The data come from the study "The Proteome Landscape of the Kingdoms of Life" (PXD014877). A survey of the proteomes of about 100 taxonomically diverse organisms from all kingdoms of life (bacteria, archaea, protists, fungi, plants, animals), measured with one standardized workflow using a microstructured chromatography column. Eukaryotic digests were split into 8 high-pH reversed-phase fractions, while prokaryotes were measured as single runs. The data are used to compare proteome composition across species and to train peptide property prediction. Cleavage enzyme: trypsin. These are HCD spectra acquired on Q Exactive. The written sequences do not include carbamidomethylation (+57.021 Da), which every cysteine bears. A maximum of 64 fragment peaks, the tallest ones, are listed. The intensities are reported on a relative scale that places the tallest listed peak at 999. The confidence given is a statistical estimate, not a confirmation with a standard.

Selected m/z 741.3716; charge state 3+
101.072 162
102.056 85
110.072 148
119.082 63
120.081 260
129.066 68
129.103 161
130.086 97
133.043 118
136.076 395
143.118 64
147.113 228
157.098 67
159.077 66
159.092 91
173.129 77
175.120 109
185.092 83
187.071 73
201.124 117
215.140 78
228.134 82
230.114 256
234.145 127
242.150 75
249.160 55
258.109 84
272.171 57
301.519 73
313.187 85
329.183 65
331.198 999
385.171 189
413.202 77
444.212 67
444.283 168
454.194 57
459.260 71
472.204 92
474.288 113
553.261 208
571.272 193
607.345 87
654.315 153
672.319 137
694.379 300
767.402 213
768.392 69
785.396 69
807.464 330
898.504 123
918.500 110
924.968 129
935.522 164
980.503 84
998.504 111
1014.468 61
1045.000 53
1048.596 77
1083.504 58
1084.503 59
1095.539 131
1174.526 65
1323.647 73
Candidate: PSAESVTLNDCLQLSYLPSK, firm, 99%
PTMs: only the fixed ones
Chemical formula: C96H156N24O34S
Theoretical neutral mass: 2221.0936 Da
Precursor error: -0.3 ppm
Share of listed intensity explained: 71%
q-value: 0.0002
Source protein: WD repeat-containing protein 11 (WDR11, A0A8V0X592)
Protein's organism: Gallus gallus
Measured neutral mass: 2221.093 Da
Order not shown by the fragments: P1-S2, A3-E4
Explained peaks: 101.07 [Imm-Q], 102.06 [Imm-E], 129.10 [y1-18], 130.09 [y1-17], 133.04 [Imm-C(cam)], 136.08 [Imm-Y], 147.11 [y1], 157.10 [a2], 159.08 [internal SA], 173.13 [internal VT-28], 185.09 [b2], 201.12 [internal VT], 215.14 [internal TL], 228.13 [a3], 234.15 [y2], 242.15 [internal LQ], 313.19 [y3-18], 329.18 [internal TLN], 331.20 [y3], 385.17 [b4], 444.21 [a5], 444.28 [y4], 454.19 [b5-18], 459.26 [y8-18^2], 472.20 [b5], 553.26 [b6-18], 571.27 [b6], 607.35 [y5], 654.32 [b7-18], 672.32 [b7], 694.38 [y6], 767.40 [b8-18], 785.40 [b8], 807.46 [y7], 918.50 [y8-17], 935.52 [y8], 1014.47 [b10], 1048.60 [y9], 1323.65 [y11]